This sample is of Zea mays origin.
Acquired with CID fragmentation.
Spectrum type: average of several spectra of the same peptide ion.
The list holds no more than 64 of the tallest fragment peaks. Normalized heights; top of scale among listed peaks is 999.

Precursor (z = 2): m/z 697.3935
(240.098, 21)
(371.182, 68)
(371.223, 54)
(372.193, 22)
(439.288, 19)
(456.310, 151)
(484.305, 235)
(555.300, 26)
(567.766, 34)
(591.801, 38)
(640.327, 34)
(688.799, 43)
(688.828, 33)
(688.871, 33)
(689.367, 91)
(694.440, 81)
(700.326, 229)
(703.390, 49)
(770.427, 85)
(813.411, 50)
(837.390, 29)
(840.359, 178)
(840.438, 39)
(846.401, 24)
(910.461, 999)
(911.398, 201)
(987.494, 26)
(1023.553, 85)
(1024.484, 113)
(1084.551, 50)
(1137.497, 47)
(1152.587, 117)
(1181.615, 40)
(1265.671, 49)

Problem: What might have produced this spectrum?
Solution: KIEIPLPNEQGR
Match confidence: 99%

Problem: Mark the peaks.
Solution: b3 371.223, a4 456.310, b4 484.305, parent-NH3++ 688.871, b6 694.440, y6 700.326, y7 813.411, y8 910.461, y9 1023.553, y10 1152.587, y11 1265.671